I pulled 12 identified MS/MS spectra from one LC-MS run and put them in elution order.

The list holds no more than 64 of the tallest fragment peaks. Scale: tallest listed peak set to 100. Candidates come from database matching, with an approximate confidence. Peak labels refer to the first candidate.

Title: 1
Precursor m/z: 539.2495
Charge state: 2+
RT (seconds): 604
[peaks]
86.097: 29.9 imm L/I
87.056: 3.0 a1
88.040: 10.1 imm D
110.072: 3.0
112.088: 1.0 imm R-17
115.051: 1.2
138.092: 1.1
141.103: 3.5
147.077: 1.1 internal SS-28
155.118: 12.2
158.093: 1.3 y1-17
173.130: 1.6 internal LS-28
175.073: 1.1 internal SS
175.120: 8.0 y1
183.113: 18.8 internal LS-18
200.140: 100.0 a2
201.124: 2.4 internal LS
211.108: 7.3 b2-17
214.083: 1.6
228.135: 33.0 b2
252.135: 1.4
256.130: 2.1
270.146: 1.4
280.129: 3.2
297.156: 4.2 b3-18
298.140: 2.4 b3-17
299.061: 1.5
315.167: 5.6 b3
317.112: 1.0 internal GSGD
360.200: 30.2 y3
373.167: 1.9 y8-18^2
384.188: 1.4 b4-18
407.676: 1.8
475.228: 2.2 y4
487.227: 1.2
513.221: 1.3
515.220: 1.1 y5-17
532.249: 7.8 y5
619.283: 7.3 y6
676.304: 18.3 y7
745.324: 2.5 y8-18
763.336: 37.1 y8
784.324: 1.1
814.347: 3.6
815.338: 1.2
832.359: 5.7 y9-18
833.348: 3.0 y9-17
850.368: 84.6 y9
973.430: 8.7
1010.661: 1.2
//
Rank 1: NLSSGSGDGQR (99%)
Intensity explained: 89%
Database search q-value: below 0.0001
Residues whose order the peaks leave open: N1-L2, G9-Q10

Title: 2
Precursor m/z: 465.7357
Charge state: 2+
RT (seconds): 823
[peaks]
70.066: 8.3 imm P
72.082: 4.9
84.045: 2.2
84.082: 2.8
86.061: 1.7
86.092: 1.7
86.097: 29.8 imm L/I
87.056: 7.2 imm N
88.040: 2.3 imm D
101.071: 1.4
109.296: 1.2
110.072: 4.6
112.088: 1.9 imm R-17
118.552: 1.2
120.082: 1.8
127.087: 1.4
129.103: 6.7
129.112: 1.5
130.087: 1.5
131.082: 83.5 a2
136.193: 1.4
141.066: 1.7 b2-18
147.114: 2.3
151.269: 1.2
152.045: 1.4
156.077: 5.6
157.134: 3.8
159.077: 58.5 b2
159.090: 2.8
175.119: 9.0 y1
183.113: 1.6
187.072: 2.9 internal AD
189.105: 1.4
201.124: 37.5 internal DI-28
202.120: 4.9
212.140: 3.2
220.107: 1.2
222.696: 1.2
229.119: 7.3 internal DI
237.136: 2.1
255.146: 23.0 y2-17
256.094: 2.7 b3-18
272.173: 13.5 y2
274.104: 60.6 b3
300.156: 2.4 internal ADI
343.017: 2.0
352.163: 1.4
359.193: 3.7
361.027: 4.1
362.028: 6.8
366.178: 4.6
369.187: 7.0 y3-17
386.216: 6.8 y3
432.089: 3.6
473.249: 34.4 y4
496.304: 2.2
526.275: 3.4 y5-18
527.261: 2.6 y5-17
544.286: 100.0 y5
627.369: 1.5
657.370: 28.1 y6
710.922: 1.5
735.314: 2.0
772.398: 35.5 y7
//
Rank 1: SADIASNPR (99%)
Intensity explained: 85%
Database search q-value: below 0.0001
Residues whose order the peaks leave open: S1-A2

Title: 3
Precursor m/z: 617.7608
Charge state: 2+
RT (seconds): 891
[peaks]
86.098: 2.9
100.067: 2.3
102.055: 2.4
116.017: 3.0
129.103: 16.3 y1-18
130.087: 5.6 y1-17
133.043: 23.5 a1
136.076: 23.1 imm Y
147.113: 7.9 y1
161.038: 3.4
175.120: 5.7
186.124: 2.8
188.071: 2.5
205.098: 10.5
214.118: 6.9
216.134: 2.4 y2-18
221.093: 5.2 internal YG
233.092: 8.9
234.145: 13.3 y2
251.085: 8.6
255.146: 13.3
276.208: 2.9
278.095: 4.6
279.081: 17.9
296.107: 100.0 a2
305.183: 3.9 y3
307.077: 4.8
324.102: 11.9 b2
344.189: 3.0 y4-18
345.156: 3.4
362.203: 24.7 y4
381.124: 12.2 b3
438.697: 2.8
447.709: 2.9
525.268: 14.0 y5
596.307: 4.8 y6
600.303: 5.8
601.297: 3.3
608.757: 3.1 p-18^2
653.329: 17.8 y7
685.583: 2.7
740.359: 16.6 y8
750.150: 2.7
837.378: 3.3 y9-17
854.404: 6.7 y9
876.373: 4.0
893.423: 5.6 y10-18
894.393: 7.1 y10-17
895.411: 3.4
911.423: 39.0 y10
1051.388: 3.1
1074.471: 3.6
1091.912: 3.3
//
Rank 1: C[Carbamidomethyl]YGNSGAYGASK (99%)
Intensity explained: 72%
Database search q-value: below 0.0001
Residues whose order the peaks leave open: C1-Y2

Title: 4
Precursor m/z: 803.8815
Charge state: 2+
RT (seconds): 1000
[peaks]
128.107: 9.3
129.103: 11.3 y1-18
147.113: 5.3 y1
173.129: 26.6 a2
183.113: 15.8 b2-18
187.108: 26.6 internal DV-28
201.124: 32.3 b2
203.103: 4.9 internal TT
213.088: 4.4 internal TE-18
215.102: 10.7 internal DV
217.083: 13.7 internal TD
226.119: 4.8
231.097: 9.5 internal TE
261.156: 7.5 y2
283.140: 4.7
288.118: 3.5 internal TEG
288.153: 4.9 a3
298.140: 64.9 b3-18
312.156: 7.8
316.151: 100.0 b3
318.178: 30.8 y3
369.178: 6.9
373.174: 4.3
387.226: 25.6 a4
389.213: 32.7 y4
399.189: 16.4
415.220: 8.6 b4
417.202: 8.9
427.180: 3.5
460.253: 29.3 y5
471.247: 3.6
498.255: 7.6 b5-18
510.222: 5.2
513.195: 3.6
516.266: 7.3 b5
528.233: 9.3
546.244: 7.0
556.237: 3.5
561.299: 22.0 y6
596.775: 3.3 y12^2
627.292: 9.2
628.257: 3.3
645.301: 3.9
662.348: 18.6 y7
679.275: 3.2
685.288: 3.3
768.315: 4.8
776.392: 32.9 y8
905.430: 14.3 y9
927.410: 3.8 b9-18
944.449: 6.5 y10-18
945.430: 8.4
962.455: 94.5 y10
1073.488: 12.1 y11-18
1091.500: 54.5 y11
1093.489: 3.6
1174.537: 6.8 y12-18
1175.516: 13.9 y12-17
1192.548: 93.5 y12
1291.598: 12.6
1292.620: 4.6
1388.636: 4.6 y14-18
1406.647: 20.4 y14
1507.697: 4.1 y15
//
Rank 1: VTDVTEGENTTAAGNK (99%)
Intensity explained: 85%
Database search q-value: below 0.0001
Residues whose order the peaks leave open: none

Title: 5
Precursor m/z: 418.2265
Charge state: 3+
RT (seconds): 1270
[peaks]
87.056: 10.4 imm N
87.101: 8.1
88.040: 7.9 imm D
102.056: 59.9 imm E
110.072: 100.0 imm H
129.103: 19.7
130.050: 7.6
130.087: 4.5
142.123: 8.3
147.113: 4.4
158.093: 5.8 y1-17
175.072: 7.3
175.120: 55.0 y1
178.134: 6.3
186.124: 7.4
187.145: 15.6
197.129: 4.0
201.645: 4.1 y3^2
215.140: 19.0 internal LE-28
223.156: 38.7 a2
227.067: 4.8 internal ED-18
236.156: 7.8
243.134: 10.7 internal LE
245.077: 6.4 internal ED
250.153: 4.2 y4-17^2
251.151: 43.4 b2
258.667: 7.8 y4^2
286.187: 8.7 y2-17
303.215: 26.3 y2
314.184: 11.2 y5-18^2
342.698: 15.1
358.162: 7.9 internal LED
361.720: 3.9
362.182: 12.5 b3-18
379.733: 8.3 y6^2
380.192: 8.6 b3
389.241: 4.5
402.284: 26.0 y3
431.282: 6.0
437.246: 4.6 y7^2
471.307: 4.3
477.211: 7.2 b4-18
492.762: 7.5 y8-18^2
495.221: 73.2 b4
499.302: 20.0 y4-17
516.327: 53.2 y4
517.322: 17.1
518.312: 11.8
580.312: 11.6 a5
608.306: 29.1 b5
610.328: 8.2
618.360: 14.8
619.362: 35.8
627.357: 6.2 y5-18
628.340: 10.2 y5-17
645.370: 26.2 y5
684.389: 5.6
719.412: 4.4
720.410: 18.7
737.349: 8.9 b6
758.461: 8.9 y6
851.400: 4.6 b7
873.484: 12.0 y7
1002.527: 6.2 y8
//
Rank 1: HLEDLENVKR (99%)
Intensity explained: 76%
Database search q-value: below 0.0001
Residues whose order the peaks leave open: H1-L2

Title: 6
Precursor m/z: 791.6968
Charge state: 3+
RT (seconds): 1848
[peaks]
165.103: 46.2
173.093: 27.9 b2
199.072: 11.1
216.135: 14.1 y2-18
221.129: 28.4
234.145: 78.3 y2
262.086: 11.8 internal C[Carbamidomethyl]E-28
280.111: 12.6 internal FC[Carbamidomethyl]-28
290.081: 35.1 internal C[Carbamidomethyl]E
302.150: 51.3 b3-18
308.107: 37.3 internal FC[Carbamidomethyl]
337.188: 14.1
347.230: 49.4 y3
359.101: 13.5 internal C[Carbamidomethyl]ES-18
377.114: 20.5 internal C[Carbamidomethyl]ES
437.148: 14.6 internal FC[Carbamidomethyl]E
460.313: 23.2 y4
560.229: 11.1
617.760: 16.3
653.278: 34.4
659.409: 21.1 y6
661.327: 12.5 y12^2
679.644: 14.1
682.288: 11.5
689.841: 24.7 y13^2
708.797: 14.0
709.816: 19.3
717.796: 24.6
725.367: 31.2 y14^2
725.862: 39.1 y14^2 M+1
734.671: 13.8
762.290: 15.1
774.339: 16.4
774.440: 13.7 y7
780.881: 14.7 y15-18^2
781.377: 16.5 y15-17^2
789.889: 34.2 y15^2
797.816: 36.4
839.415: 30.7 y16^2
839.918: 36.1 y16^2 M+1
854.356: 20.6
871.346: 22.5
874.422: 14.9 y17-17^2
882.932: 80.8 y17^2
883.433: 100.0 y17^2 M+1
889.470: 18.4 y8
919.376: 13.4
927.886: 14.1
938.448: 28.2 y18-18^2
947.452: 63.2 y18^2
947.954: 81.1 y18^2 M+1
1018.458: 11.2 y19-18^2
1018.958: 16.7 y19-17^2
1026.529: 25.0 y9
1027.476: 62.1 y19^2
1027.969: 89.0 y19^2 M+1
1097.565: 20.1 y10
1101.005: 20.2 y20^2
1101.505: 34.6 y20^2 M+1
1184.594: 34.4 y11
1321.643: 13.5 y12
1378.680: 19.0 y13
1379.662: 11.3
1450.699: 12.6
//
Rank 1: ATFC[Carbamidomethyl]ESVEAGHSAHDDQALISK (99%)
Intensity explained: 77%
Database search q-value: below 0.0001
Residues whose order the peaks leave open: A1-T2, Q17-A18, S21-K22

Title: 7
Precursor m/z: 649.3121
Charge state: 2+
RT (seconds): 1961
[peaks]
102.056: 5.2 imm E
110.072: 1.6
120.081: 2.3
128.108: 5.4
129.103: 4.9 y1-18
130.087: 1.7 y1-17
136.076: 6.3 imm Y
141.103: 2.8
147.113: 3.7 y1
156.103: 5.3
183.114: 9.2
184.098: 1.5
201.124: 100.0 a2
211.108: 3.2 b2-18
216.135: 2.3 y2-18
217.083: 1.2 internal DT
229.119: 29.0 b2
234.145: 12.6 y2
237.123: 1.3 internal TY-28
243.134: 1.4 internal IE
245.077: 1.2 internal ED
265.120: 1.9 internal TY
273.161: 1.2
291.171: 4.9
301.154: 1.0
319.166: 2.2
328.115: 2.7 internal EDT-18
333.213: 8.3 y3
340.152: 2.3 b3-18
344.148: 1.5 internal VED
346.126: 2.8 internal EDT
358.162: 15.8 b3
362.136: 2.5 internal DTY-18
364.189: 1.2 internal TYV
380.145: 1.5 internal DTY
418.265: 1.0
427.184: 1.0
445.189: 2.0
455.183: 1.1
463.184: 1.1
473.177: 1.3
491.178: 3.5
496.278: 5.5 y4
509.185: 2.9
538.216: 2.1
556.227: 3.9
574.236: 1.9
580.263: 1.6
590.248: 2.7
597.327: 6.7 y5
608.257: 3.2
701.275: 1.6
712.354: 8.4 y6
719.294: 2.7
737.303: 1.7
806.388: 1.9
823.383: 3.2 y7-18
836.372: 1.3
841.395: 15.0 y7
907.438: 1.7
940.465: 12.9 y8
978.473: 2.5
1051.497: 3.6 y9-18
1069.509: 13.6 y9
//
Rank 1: DIEVEDTYVSK (99%)
Intensity explained: 78%
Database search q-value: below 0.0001
Residues whose order the peaks leave open: D1-I2

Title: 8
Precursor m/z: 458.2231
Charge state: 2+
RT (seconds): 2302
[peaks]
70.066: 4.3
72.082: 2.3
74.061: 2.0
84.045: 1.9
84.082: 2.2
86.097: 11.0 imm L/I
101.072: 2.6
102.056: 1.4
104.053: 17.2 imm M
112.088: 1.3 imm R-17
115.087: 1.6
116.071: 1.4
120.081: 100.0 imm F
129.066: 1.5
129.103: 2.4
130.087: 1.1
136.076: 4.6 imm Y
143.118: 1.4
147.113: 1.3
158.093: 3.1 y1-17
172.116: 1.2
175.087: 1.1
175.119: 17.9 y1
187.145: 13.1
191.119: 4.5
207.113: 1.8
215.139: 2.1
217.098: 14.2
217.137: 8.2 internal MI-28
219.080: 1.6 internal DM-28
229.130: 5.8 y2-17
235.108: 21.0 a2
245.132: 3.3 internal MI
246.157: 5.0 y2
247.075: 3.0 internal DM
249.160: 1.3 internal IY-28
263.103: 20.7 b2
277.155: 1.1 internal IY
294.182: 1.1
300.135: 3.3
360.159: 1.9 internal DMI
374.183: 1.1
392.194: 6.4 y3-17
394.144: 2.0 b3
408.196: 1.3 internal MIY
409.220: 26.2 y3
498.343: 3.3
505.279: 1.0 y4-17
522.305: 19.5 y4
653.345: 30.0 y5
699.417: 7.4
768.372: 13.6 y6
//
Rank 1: FDMIYAR (99%)
Intensity explained: 80%
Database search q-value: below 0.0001
Residues whose order the peaks leave open: none

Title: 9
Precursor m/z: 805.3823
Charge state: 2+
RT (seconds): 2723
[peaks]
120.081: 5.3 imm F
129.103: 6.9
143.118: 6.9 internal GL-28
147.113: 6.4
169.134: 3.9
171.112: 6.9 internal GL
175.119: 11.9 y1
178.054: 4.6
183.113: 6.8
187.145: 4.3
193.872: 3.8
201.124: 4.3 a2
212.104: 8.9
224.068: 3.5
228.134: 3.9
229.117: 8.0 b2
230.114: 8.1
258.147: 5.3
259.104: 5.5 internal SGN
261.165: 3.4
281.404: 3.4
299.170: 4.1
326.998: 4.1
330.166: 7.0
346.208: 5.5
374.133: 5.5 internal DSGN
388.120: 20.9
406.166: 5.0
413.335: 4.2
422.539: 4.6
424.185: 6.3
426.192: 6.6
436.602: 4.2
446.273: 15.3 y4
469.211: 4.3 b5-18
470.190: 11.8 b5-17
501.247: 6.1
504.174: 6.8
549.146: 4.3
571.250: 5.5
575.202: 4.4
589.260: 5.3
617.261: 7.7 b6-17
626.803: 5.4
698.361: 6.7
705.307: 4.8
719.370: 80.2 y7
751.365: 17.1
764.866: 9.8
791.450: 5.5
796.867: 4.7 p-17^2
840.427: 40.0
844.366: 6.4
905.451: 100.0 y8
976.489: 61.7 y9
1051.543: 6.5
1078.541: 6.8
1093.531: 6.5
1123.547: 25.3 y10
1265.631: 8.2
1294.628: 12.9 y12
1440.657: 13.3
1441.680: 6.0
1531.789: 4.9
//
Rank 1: LDSGNFAWGSEGLTR (99%)
Intensity explained: 54%
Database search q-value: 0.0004
Residues whose order the peaks leave open: L1-D2, G4-N5, G9-E11, G12-T14

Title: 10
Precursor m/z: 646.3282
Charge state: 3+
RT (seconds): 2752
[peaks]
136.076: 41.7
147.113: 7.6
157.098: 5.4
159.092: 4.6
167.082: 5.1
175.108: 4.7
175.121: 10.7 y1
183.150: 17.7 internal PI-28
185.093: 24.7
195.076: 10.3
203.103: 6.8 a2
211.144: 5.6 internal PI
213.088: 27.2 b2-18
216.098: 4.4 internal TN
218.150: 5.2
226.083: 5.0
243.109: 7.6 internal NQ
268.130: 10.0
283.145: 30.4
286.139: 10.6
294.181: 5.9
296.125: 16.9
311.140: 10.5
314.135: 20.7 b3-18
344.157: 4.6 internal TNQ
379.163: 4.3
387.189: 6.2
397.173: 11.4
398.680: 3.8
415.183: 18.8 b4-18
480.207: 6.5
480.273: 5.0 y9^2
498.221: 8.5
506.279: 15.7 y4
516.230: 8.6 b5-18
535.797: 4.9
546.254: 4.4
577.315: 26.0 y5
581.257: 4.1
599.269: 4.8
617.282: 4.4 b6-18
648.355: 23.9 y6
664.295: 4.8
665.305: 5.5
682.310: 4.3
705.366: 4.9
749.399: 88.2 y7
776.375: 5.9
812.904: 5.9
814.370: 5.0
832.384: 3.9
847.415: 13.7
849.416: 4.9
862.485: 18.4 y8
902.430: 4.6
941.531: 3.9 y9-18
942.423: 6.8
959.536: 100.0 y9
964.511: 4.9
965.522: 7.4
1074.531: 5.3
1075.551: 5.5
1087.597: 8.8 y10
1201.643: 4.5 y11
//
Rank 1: [Acetyl]-STTTTTTNQPITAASMLR (99%)
Intensity explained: 55%
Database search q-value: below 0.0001
Residues whose order the peaks leave open: S1-T7, S15-L17

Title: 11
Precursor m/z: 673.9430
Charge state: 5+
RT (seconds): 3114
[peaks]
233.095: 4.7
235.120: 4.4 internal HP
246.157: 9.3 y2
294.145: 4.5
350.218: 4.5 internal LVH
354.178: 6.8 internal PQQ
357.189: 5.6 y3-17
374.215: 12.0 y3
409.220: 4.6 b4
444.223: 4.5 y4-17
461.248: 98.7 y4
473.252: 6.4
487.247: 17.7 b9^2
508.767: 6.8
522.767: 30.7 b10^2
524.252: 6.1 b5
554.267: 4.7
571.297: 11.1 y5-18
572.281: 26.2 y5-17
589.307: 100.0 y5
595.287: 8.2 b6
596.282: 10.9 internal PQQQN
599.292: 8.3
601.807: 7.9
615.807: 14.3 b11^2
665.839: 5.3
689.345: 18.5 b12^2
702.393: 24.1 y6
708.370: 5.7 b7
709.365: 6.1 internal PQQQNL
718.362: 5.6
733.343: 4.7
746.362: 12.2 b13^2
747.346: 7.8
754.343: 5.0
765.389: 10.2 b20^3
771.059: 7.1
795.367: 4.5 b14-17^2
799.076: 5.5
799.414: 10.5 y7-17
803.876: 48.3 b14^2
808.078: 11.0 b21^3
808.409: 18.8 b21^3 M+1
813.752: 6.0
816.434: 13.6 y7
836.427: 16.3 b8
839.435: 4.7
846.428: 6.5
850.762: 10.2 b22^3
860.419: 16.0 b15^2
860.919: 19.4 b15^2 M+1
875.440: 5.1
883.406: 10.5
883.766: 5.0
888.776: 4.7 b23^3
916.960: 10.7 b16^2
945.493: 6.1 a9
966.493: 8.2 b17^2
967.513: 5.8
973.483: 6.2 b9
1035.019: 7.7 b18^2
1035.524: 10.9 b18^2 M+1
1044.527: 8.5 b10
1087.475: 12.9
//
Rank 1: ISAHDALQHAWFNDLLVHPQQQNLQSQAR (99%)
Intensity explained: 83%
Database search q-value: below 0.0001
Residues whose order the peaks leave open: I1-H4, P19-Q20, A28-R29

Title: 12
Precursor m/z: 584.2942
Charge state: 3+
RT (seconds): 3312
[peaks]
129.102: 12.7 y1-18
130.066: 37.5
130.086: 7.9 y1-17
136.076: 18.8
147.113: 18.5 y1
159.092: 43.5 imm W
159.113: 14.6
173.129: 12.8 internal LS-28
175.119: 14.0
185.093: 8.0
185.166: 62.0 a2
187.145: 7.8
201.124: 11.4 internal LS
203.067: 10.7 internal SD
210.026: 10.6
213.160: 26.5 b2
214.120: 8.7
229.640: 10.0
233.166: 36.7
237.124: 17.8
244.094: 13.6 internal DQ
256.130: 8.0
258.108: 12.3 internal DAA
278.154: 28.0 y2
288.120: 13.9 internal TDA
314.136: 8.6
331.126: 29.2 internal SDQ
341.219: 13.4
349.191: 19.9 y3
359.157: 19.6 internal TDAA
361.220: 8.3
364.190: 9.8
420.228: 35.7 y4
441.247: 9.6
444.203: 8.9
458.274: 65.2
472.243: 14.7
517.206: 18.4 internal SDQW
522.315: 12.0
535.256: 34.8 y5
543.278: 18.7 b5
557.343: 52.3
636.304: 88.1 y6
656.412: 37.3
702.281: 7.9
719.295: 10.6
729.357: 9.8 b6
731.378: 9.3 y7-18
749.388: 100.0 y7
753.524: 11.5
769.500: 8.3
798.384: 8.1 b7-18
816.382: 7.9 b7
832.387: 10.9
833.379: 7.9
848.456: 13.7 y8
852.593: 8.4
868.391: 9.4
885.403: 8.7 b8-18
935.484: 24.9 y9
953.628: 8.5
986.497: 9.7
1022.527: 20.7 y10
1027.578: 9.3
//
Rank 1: VLSDQWSSVLTDAAMK (99%)
Intensity explained: 58%
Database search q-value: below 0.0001
Residues whose order the peaks leave open: V1-L2, S3-Q5

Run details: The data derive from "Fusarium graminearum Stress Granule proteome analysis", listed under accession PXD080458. The biological source of the sample is Fusarium graminearum. Recorded for this sample: extract: stress granule-enriched fraction. Protease: trypsin. The mass spectrometer used for acquisition was Q Exactive.